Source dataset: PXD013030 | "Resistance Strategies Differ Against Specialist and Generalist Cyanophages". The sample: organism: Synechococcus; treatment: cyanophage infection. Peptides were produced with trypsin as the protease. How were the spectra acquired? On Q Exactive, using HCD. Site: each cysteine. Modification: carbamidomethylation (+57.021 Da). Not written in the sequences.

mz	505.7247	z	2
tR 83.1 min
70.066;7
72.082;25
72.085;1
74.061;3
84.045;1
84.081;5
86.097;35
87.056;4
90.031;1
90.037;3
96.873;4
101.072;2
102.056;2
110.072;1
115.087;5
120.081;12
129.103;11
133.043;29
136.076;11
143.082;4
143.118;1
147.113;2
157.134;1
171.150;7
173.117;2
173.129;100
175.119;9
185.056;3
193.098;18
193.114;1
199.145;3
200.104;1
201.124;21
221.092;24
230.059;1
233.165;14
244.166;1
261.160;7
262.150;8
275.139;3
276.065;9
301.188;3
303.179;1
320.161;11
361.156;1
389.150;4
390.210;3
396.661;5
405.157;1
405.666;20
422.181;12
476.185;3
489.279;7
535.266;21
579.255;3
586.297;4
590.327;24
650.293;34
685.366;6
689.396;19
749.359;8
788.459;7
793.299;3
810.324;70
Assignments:
m/z 175.119: y1
m/z 262.150: y2
m/z 422.181: y3
m/z 535.266: y4
m/z 650.293: y5
m/z 810.324: y6
m/z 405.666: y6^2
m/z 201.124: b2
m/z 361.156: b3
m/z 476.185: b4
m/z 405.157: y3-NH3
m/z 793.299: y6-NH3
m/z 396.661: y6-H2O^2
m/z 173.129: a2
m/z 276.065: int(CD)
m/z 389.150: int(LCD)
m/z 86.097: immonium L/I
m/z 133.043: immonium C(cam)
Proposed sequence: SLCDLCSR (high, 99%)
Modifications: only the fixed ones
Precursor error: +2.7 ppm
Intensity explained: 57%
Apparently also in the isolation window: GYVVTVQSR (2+, m/z 504.78): b2 221.092, b3 320.161, y3 390.210, y4 489.279, y5 590.327, y6 689.396, y7 788.459